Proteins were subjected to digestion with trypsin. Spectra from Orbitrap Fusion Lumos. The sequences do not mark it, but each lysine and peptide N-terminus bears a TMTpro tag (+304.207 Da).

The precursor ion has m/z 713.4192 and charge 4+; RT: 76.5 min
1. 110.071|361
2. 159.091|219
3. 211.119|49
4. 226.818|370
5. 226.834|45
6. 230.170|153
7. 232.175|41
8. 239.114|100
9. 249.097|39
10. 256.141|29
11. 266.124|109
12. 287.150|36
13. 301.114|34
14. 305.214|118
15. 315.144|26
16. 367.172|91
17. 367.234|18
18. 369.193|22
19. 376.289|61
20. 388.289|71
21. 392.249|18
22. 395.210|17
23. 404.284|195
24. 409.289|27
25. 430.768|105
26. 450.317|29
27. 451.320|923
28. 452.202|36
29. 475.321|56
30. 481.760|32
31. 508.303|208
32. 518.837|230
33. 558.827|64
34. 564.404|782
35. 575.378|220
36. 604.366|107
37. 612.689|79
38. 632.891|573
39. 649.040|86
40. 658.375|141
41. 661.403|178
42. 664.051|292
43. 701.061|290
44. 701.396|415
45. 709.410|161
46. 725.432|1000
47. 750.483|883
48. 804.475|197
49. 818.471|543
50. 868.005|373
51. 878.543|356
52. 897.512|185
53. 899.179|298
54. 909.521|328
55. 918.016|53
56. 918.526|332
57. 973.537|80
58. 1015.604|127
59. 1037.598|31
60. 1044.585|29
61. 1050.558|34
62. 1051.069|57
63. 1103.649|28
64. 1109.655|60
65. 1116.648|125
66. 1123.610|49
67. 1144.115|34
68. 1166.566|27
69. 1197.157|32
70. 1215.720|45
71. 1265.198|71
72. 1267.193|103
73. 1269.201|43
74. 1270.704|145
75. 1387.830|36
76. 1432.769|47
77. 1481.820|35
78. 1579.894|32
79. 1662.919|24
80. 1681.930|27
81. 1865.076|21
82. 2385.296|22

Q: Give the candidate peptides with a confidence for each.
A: VAEKIDGQWVTHQWLK
P(correct): 99%

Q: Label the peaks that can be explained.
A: {"H immonium": 110.071, "W immonium": 159.091, "internal-TH-CO": 211.119, "internal-TH": 239.114, "internal-HQ": 266.124, "internal-QW-CO": 287.150, "internal-DGQ": 301.114, "tag ion": 305.214, "internal-QW": 315.144, "internal-THQ": 367.172, "y3-NH3^2": 367.234, "a1": 376.289, "b1": 404.284, "y1": 451.320, "internal-HQW": 452.202, "b2": 475.321, "y5^2": 508.303, "b4^2": 518.837, "y6^2": 558.827, "y2": 564.404, "b5^2": 575.378, "b3": 604.366, "b6^2": 632.891, "b12^3": 658.375, "b7^2": 661.403, "b13^3": 701.061, "y8^2": 701.396, "b8^2": 725.432, "y3": 750.483, "b9^2": 818.471, "b10^2": 868.005, "y4": 878.543, "b11-H2O^2": 909.521, "b11^2": 918.526, "y5": 1015.604, "y6": 1116.648, "y7": 1215.720}